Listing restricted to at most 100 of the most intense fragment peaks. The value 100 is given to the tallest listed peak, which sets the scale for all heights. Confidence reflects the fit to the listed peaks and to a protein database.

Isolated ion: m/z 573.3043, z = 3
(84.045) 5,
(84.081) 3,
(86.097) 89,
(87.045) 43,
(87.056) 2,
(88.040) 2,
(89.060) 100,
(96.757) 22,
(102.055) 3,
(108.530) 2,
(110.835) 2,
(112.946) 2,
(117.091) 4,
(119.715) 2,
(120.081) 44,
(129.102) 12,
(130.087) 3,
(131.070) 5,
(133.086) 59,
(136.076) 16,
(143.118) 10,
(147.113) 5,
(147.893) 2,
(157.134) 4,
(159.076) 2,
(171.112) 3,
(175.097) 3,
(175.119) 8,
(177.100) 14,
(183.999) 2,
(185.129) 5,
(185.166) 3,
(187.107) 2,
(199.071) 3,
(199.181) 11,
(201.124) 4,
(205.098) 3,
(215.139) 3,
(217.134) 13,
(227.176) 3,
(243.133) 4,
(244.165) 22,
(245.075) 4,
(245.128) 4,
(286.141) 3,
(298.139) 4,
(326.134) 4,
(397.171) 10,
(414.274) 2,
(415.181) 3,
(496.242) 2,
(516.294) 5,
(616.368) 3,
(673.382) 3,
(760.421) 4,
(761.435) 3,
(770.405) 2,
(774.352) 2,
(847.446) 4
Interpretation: EDVAVLPFSSGTTGLPK (0.99)
Modifications: none
Precursor error: -1.4 ppm
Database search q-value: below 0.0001
From protein: Luciferin 4-monooxygenase (TRIADDRAFT_56202, B3RXG7)
Measured neutral mass: 1716.891 Da
Residues the ladder does not order: E1-D2, V3-A4, V5-F8, G14-L15
What each peak is:
  86.097 imm. L/I
  120.081 imm. F
  244.165 y(2)
  129.102 y(1)-H2O
  397.171 b(4)-H2O
  84.045 imm. E-H2O
  147.113 y(1)
  847.446 y(9)
  326.134 b(3)-H2O
  245.075 b(2)
  760.421 y(8)
  616.368 y(6)
  415.181 b(4)
  102.055 a(1)
  130.087 y(1)-NH3
  673.382 y(7)
  84.081 imm. K-NH3
  286.141 internal-DVA
  88.040 imm. D
  496.242 b(5)-H2O
  414.274 y(4)

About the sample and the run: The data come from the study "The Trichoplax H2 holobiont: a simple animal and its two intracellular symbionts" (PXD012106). organism=Trichoplax sp. H2. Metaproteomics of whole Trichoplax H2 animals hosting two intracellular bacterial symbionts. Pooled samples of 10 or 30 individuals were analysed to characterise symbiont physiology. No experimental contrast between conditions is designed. For digestion, trypsin was used. Spectra from Q Exactive, fragmentation method HCD.